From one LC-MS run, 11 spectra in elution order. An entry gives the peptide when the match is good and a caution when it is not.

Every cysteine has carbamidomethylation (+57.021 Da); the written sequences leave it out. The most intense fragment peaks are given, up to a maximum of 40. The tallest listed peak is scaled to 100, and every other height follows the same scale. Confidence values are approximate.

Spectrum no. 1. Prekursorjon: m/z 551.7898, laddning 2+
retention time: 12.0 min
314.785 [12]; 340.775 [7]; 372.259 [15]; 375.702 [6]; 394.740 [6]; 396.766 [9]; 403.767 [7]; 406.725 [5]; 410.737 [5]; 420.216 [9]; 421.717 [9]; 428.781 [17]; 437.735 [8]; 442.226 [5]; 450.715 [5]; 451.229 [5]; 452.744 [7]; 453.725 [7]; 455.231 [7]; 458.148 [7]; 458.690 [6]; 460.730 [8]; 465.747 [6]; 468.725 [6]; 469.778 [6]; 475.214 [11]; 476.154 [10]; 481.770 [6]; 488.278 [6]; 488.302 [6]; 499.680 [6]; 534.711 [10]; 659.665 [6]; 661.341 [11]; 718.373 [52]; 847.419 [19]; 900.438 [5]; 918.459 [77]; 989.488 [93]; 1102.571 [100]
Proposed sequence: LAAEGSSDKPK
Certainty: confident, 99%
Backbone bonds with an ion: 6 of 10
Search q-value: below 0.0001
Species: Caulobacter vibrioides
Neutral mass: 1101.565 Da
Cleavage: one end was not made by the enzyme
What each peak is: 372.259 (y3) | 442.226 (b5) | 661.341 (y6) | 718.373 (y7) | 847.419 (y8) | 900.438 (y9-H2O) | 918.459 (y9) | 989.488 (y10) | 1102.571 (parent)

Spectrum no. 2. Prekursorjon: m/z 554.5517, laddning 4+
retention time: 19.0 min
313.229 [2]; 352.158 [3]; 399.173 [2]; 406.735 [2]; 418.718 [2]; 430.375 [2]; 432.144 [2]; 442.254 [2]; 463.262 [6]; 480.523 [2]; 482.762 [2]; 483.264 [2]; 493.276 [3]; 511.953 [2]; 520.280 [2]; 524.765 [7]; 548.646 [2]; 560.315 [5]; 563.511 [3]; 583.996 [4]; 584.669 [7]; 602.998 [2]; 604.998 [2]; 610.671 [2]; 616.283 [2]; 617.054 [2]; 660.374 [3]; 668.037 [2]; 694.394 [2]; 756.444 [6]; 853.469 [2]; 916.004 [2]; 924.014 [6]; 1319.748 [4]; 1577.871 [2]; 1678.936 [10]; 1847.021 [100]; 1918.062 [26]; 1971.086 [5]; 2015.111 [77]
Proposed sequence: AEPAPATTRPATPAATPSRPVR
Certainty: fairly confident, 90%
Backbone bonds with an ion: 8 of 21
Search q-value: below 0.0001
Species: Caulobacter vibrioides
Neutral mass: 2214.178 Da
Cleavage: one end was not made by the enzyme
What each peak is: 406.735 (y7²⁺) | 442.254 (y8²⁺) | 560.315 (y16³⁺) | 583.996 (y17³⁺) | 694.394 (y6-NH3) | 924.014 (y18²⁺) | 1577.871 (y15) | 1678.936 (y16) | 1847.021 (y18) | 1918.062 (y19) | 2015.111 (y20)

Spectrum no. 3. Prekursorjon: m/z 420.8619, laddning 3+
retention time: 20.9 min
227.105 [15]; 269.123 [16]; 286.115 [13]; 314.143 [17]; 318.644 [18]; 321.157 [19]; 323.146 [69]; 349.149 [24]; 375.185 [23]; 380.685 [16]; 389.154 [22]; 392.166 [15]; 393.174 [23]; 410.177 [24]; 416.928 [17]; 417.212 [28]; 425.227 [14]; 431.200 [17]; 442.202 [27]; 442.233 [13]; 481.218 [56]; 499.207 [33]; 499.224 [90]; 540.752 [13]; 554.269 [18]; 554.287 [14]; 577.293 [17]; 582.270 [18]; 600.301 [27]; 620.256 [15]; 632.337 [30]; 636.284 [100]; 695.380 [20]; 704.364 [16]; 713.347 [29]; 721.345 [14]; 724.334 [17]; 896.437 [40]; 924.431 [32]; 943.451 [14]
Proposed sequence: YSNFLHGQSAH
Certainty: confident, 99%
Backbone bonds with an ion: 6 of 10
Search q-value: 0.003
Species: Caulobacter vibrioides
Neutral mass: 1259.564 Da
Cleavage: one end was not made by the enzyme
What each peak is: 314.143 (y3) | 318.644 (y6²⁺) | 323.146 (internal HGQ) | 349.149 (internal SNF) | 375.185 (y7²⁺) | 410.177 (internal HGQS) | 442.202 (y4) | 481.218 (y5-H2O) | 499.224 (y5) | 540.752 (y10-NH3²⁺) | 636.284 (y6) | 896.437 (y8)

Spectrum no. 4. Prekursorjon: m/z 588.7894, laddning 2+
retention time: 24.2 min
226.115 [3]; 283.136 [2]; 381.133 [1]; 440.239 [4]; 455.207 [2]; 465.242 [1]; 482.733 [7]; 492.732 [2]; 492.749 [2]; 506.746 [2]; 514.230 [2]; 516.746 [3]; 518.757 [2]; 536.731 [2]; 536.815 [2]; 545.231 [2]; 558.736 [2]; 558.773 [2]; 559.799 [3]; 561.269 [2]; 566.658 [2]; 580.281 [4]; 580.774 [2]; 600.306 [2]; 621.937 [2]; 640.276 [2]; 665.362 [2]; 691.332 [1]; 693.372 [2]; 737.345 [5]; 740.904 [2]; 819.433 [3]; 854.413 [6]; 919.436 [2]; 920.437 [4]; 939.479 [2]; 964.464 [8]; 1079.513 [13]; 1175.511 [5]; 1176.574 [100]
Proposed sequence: PPQGLEDAGHR
Certainty: tentative, 50%
Neutral mass: 1175.564 Da
What each peak is: 440.239 (y4) | 482.733 (y9-H2O²⁺) | 492.732 (b10-H2O²⁺) | 580.281 (parent-NH3²⁺) | 737.345 (b7) | 854.413 (y8) | 964.464 (y9-H2O) | 1079.513 (y10) | 1176.574 (parent)

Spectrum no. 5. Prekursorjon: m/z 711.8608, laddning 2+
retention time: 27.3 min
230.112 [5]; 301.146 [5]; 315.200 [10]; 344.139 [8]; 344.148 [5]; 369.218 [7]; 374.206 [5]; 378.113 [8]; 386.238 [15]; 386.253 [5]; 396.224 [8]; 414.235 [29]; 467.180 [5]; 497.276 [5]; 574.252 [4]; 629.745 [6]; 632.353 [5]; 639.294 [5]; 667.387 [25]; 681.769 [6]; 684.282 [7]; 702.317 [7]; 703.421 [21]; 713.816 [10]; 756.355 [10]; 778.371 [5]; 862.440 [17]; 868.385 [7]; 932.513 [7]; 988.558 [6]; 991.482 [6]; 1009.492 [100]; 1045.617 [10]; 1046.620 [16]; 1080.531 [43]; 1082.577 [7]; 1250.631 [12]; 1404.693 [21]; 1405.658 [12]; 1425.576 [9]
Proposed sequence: ATGIAPRPPAIDDE
Certainty: confident, 99%
Backbone bonds with an ion: 7 of 13
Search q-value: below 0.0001
Species: Caulobacter vibrioides
Neutral mass: 1421.707 Da
Cleavage: one end was not made by the enzyme
What each peak is: 230.112 (b3) | 374.206 (b8-NH3²⁺) | 378.113 (y3) | 386.238 (a5) | 396.224 (b5-H2O) | 414.235 (b5) | 667.387 (b7) | 932.513 (b10) | 991.482 (y9-H2O) | 1009.492 (y9) | 1045.617 (b11) | 1080.531 (y10) | 1250.631 (y12)

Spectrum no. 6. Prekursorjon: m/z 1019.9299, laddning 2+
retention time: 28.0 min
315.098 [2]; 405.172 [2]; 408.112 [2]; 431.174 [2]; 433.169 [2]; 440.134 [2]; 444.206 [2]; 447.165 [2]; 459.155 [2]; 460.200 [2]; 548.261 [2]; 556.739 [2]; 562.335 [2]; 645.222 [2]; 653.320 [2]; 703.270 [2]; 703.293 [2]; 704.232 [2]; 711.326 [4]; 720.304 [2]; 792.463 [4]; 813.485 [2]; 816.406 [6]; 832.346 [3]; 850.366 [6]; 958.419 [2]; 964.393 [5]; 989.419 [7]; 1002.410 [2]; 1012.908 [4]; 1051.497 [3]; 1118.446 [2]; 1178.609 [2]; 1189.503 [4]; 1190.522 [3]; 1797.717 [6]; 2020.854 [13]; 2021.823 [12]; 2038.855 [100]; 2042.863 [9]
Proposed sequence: LQSDGSDFAEDYYNDTAK
Certainty: fairly confident, 90%
Backbone bonds with an ion: 8 of 17
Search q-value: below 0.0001
Species: Caulobacter vibrioides
Neutral mass: 2037.845 Da
Cleavage: one end was not made by the enzyme
What each peak is: 444.206 (b4) | 548.261 (y5) | 703.293 (b7) | 711.326 (y6) | 832.346 (b8-H2O) | 850.366 (b8) | 989.419 (y8) | 1118.446 (y9) | 1189.503 (y10) | 1797.717 (y16) | 2038.855 (parent)

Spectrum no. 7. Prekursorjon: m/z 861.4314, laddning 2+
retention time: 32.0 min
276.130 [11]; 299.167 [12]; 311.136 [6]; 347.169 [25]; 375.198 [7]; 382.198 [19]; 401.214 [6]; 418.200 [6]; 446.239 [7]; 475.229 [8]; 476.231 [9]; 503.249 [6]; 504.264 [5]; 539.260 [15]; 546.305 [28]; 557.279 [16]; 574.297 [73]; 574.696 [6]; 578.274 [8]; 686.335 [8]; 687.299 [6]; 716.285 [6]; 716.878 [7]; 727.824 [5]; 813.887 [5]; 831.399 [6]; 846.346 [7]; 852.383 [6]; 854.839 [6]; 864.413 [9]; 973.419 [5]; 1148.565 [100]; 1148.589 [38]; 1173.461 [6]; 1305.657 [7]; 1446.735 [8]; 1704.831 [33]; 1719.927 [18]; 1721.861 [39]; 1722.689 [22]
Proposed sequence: FQAAGVPTVDYGNNIR
Certainty: tentative, 60%
Neutral mass: 1720.848 Da
What each peak is: 276.130 (b2) | 347.169 (b3) | 475.229 (b5) | 546.305 (a6) | 557.279 (b6-NH3) | 574.297 (b6) | 1148.565 (y10) | 1446.735 (y14) | 1721.861 (parent)

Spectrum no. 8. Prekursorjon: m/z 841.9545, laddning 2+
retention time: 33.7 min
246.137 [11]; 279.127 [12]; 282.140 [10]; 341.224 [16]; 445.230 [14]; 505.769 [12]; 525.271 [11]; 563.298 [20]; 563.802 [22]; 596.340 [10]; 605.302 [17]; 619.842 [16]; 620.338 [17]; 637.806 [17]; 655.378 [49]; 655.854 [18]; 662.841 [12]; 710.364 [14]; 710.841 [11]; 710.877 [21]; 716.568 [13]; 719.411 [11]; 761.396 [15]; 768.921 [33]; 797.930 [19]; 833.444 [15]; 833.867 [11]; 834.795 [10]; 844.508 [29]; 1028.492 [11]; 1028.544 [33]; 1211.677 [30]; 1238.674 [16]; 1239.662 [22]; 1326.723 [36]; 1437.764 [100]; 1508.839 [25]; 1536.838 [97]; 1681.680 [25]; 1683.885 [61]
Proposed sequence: IARPDLTSSSPIAQVGA
Certainty: fairly confident, 90%
Backbone bonds with an ion: 5 of 16
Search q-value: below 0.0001
Species: Caulobacter vibrioides
Neutral mass: 1681.894 Da
Cleavage: one end was not made by the enzyme
What each peak is: 505.769 (b10-H2O²⁺) | 563.298 (b11²⁺) | 563.802 (b11²⁺+i) | 619.842 (b12²⁺) | 655.378 (y7) | 710.877 (b14-NH3²⁺) | 768.921 (b15²⁺) | 833.444 (parent-NH3²⁺) | 1028.544 (b10) | 1238.674 (b12) | 1437.764 (b14) | 1508.839 (a15) | 1536.838 (b15)

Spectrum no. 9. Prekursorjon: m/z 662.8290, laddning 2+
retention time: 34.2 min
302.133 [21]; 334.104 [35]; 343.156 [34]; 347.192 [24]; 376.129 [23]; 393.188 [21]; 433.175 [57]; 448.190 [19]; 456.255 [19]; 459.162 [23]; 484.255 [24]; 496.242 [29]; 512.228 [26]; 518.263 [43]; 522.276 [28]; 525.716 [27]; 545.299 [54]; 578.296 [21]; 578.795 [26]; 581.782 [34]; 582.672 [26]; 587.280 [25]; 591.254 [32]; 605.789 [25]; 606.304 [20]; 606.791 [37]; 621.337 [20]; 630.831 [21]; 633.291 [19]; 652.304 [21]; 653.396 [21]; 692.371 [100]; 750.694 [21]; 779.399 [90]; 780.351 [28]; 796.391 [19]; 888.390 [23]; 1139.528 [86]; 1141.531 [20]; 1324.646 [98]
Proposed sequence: IADM(ox)VSFLAGER
Certainty: tentative, 40%
Neutral mass: 1323.643 Da
What each peak is: 334.104 (internal ADM(ox)) | 433.175 (internal ADM(ox)V) | 545.299 (y5) | 630.831 (parent-CH4SO²⁺) | 633.291 (b6) | 692.371 (y6) | 779.399 (y7) | 780.351 (b7) | 1324.646 (parent)

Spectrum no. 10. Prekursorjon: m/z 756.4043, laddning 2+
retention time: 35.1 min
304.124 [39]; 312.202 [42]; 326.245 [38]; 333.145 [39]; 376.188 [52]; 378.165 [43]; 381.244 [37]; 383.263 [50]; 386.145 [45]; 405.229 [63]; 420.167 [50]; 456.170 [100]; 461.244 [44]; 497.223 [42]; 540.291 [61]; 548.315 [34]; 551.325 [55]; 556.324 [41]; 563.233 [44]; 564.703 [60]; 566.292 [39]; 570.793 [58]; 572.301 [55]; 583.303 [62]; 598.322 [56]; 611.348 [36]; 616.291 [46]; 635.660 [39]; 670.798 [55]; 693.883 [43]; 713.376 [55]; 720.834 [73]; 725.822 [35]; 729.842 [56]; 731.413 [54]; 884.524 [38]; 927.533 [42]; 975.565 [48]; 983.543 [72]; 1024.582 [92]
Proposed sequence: TLGADAAINLPVNDK
Certainty: tentative, 45%
Neutral mass: 1510.794 Da
What each peak is: 376.188 (y3) | 572.301 (y5) | 713.376 (b8) | 983.543 (y9)

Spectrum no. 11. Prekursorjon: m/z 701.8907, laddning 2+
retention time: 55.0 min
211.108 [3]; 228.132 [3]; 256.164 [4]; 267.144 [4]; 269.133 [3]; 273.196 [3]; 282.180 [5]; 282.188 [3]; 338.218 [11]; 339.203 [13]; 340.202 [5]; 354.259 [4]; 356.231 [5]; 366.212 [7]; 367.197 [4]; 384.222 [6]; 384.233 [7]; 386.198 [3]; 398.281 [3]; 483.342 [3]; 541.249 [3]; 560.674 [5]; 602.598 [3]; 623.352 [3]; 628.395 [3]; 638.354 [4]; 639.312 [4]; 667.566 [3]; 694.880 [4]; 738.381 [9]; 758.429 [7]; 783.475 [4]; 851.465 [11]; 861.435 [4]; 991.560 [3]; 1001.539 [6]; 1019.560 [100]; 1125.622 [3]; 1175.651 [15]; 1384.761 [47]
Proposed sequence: QVGVPALVVFMN(deam)K
Certainty: fairly confident, 85%
Backbone bonds with an ion: 5 of 12
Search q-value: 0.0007
Species: Caulobacter vibrioides
Neutral mass: 1401.767 Da
What each peak is: 211.108 (b2-NH3) | 228.132 (b2) | 256.164 (internal VGV) | 267.144 (b3-H2O) | 282.180 (internal PAL) | 366.212 (b4-H2O) | 367.197 (b4-NH3) | 384.222 (b4) | 639.312 (y5) | 738.381 (y6) | 851.465 (y7) | 1019.560 (y9) | 1175.651 (y11)

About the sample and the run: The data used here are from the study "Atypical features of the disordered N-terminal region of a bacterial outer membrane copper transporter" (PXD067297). The biological material was derived from Caulobacter vibrioides NA1000. Experimental condition: strain: NA1000; medium: PYE. The proteins were cleaved with trypsin. MS/MS acquired on timsTOF Pro.